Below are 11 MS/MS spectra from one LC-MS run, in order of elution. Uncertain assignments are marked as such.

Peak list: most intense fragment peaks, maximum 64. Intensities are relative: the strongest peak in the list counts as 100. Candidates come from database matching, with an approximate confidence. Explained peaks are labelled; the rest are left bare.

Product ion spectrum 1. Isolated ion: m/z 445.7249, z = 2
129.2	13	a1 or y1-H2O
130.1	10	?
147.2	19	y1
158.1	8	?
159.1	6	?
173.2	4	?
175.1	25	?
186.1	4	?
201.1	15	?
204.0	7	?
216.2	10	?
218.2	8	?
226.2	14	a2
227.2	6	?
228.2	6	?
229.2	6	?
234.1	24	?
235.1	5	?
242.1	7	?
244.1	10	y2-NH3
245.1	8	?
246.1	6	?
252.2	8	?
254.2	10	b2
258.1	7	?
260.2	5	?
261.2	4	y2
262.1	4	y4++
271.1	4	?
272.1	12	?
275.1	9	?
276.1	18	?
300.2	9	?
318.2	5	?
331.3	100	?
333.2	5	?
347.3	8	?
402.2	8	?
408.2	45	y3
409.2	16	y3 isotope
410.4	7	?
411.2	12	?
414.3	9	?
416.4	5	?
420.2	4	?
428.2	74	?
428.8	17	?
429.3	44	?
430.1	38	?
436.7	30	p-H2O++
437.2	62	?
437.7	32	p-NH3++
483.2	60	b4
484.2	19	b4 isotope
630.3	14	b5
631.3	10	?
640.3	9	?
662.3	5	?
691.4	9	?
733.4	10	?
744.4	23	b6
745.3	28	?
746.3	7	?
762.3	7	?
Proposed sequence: RPNDFNK (prob. 75%)

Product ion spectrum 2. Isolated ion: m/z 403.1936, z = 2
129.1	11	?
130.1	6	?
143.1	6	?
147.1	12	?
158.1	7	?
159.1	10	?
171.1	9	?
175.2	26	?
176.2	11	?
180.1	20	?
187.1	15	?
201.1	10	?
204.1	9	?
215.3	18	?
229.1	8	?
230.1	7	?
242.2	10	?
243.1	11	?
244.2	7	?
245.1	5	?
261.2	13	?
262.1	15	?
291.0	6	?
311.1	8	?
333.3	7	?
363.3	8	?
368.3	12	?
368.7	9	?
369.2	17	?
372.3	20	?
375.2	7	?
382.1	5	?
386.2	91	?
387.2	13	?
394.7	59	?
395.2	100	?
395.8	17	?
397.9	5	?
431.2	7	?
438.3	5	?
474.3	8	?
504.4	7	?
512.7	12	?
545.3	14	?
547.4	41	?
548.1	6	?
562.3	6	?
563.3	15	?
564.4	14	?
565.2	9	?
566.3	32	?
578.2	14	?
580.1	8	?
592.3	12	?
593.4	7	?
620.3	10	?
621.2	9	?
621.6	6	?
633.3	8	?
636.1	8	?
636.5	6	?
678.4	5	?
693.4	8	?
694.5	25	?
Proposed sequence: not identified

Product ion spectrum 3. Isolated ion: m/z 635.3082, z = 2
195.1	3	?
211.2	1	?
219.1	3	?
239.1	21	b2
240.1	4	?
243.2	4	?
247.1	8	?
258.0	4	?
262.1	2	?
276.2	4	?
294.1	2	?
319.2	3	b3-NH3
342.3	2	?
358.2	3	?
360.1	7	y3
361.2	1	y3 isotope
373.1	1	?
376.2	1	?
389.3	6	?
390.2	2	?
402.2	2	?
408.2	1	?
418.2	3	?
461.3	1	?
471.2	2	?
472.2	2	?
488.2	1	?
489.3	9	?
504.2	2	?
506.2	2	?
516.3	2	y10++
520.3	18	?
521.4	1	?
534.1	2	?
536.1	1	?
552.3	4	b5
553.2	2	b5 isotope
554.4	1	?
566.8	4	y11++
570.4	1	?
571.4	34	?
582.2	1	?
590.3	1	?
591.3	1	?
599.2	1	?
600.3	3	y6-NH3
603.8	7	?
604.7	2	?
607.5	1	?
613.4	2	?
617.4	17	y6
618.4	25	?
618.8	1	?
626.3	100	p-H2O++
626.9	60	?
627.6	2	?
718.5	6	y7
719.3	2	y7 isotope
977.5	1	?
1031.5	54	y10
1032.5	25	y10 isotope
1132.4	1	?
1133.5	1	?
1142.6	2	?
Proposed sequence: HTPTDTLSGGQR (prob. 75%)

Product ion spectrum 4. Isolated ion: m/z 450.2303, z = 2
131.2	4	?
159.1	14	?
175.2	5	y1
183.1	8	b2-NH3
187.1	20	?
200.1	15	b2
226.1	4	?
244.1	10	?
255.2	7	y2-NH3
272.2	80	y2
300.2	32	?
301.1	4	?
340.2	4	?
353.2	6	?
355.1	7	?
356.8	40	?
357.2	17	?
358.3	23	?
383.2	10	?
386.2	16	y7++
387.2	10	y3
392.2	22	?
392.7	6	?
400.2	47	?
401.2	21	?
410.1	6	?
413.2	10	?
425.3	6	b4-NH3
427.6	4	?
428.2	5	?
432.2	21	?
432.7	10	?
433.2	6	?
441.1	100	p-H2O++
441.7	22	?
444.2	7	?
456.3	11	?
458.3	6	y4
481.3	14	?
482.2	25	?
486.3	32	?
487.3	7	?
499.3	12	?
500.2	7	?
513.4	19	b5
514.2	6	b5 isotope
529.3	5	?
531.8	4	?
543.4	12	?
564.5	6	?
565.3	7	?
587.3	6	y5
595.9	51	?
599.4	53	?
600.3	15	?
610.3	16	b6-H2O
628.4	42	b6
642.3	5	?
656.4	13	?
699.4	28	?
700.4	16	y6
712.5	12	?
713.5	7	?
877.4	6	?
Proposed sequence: QAIEADPR (prob. 99%)

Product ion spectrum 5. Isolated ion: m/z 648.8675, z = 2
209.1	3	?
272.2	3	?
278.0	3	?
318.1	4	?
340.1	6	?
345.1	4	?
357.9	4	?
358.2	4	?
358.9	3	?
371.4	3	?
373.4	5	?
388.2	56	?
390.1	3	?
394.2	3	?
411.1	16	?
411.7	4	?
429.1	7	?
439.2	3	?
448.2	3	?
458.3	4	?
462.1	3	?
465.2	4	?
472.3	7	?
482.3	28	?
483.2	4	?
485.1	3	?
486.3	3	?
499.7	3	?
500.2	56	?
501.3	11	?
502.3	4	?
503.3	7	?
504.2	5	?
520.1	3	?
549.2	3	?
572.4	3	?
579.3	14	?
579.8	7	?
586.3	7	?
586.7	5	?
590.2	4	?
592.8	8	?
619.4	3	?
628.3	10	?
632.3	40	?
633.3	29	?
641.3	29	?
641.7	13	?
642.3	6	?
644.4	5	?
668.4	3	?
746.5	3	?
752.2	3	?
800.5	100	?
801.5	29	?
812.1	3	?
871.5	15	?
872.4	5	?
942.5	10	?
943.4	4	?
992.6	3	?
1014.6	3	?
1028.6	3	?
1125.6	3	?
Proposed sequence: no confident match

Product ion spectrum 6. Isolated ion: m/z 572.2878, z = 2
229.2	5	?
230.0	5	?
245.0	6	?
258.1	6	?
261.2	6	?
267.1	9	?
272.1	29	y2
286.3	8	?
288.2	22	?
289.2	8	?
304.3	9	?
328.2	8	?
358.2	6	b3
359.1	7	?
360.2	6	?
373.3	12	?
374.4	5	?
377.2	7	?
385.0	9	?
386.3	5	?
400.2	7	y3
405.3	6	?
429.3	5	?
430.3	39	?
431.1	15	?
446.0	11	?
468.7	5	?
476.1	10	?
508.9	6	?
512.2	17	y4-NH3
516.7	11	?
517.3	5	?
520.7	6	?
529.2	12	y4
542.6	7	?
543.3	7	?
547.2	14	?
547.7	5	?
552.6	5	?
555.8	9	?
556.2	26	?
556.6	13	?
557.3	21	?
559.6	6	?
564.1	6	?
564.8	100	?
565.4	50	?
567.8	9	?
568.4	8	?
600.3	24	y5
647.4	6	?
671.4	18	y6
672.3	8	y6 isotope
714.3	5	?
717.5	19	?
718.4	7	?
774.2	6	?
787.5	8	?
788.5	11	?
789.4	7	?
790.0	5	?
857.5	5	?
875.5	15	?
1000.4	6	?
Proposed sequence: PFLDAAEQPR (prob. 85%)

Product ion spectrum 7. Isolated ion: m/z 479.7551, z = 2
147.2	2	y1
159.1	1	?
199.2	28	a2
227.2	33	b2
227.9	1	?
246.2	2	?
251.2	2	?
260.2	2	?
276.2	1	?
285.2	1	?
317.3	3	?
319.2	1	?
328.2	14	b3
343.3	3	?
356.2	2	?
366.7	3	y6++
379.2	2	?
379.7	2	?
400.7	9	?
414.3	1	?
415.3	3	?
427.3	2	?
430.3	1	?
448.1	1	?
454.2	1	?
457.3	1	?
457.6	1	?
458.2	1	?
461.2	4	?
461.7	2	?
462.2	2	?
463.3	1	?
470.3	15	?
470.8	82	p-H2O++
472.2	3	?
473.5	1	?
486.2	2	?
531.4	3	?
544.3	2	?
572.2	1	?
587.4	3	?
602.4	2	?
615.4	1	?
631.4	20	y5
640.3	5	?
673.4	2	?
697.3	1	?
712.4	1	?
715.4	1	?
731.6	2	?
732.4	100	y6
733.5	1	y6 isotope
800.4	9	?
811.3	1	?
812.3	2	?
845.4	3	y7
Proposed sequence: IITPEEEK (prob. 65%)

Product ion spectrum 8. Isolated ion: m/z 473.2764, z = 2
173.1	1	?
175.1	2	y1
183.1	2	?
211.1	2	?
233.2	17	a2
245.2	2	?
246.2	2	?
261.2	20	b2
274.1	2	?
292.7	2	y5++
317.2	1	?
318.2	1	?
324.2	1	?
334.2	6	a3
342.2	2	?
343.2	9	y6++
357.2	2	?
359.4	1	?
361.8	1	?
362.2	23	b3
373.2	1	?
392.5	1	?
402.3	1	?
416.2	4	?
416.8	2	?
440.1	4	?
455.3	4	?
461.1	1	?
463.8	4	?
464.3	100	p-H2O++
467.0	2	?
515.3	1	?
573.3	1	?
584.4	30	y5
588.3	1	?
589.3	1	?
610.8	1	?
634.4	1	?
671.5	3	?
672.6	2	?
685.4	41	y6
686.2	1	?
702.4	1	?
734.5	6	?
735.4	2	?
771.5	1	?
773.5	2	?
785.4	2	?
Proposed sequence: FLTPQLAR (prob. 75%)

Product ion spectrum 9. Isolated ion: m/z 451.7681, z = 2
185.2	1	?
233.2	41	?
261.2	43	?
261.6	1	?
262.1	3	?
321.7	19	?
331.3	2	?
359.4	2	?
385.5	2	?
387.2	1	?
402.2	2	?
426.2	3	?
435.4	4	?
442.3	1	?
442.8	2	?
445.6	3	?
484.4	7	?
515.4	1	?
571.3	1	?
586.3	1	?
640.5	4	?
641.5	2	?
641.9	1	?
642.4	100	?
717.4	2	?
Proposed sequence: no peptide assigned

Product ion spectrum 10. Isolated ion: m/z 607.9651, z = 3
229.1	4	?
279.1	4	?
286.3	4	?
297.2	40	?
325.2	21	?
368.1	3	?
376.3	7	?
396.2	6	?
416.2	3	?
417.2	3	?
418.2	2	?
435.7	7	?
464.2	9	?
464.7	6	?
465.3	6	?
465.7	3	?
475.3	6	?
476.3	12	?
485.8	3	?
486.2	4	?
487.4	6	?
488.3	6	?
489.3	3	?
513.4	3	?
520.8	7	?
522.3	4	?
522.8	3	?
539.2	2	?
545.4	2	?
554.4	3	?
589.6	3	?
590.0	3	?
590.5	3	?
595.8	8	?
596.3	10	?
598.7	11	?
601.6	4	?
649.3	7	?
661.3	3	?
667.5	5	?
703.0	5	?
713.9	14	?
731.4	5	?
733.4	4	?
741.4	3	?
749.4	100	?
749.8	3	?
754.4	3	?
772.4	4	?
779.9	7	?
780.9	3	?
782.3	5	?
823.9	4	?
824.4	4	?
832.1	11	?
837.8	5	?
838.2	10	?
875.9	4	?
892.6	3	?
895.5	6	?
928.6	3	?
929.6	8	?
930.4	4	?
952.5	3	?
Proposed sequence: no peptide assigned

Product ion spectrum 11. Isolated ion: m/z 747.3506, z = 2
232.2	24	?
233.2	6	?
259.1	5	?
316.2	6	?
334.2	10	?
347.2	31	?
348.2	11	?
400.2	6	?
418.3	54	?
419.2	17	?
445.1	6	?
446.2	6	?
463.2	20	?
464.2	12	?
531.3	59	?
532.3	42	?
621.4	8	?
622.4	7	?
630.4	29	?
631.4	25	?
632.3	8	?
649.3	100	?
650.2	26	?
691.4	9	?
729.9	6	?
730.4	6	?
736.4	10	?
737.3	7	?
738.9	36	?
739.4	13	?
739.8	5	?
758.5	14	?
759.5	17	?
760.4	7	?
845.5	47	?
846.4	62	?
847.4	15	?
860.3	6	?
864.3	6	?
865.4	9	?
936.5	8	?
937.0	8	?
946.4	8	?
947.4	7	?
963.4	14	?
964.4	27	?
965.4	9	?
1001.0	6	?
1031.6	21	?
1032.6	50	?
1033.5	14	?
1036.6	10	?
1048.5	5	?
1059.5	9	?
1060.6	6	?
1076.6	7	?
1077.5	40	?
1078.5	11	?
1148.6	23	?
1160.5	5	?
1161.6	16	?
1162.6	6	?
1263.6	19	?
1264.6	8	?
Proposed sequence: no confident match

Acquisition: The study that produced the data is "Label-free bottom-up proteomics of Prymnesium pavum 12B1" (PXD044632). The specimen is from Prymnesium parvum. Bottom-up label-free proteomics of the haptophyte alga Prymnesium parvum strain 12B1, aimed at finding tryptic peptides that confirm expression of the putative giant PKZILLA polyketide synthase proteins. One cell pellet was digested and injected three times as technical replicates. Experimental condition: strain: 12B1; material: lyophilized cell pellet; extract: tryptic peptides (urea/SDS lysate). Peptides were produced with trypsin as the protease. Fragmentation: CID; instrument: Orbitrap Fusion. Fragment masses are of low resolution, good to about 0.5 m/z.